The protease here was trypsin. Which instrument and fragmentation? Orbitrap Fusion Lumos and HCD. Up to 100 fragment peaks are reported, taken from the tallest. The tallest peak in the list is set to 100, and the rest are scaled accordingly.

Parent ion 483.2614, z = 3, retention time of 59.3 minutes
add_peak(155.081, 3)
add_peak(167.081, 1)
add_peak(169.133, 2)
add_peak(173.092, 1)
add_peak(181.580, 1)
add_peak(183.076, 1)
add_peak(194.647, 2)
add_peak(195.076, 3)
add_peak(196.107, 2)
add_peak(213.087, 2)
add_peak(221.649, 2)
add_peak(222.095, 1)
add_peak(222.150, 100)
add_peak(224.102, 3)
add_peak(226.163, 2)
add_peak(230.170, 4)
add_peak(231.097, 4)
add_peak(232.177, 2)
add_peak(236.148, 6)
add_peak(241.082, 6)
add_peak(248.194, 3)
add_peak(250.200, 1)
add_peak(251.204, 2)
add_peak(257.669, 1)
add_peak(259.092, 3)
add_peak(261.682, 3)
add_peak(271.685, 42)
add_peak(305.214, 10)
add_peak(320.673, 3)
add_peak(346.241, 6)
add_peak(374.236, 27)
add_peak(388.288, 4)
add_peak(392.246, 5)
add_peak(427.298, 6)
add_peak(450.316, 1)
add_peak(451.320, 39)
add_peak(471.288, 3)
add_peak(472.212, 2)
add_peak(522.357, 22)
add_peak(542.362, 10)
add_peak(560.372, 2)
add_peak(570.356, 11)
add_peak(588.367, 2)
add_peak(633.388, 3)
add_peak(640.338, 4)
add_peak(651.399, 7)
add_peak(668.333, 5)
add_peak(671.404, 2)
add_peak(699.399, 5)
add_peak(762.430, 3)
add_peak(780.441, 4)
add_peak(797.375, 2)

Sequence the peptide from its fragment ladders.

The neutral mass is 1446.762 Da for the 3+ precursor at m/z 483.2614.

y-ion ladder, read starting at the C-terminus, from H2O plus a proton (19.018):
y1 451.320: +432.302 = K(+304.21)
y2 522.357: +71.037 = A
y3 651.399: +129.042 = E
y4 780.441: +129.042 = E
Mass difference, last y ion to MH+: 667.33 = an unresolved gap

The b series is read from the N-terminus and starts from a proton (1.007):
b1 472.212: +471.205 = S(+79.97) with the terminal +304.21
b3 668.333: +196.121 = a gap that could be P + V
b4 797.375: +129.042 = E
The whole peptide (MH+ - H2O) lies 632.38 above the last b ion, matching an unresolved gap

Partial sequence: (tmtpro)-S(ph)<gap 196.121>EEAK(tmtpro).

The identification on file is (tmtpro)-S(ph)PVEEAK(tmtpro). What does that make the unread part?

PV accounts for the 196.121 gap (calc. 196.121).
Its calculated mass is 1446.762 Da, and the precursor gives 1446.762.

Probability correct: 99%
Annotation: y1 = 451.320; y2 = 522.357; b3-H3PO4 = 570.356; whole tag = 305.214; y3 = 651.399; b3 = 668.333; b4-H3PO4 = 699.399; y4 = 780.441; a3 = 640.338; b2-H3PO4 = 471.288; y3-H2O = 633.388; y4-H2O = 762.430; y2^2 = 261.682; y1^2 = 226.163; b1 = 472.212; b4 = 797.375